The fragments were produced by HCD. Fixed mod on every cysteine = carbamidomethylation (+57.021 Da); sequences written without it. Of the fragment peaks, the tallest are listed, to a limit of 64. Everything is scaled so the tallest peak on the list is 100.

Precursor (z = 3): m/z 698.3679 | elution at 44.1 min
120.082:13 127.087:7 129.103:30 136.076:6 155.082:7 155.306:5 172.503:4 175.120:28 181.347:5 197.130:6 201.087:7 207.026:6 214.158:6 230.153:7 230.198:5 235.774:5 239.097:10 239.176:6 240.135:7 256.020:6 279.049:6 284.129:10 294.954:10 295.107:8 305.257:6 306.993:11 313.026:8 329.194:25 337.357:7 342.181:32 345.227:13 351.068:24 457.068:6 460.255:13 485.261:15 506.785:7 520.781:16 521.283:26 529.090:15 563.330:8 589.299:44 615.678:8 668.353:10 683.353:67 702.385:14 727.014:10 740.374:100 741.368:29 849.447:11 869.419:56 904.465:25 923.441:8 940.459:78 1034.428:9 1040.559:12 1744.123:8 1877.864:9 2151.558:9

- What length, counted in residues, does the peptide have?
  Residues: 21.

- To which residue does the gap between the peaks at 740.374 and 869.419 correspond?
  The peaks are 129.045 apart, matching glutamate (E) with residue mass 129.043.

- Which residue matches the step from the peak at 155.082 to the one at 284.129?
  The observed gap, 129.047, agrees with the residue mass of glutamate (E), 129.043.

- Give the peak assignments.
    175.120 y1
  329.194 y3
  683.353 y7
  342.181 y7 2+
  740.374 y8
  869.419 y9
  940.459 y10
  155.082 b2
  284.129 b3
  485.261 b9 2+
  1040.559 b10
  520.781 b10 2+
  923.441 y10-NH3
  668.353 b13-H2O 2+
  127.087 a2
  197.130 int PV
  201.087 int AE
  230.153 int TK

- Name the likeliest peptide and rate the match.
  GPETKPVLM(+15.99)ALAEGPGAEGPR
Est. probability: 99%
Alternatives: nothing close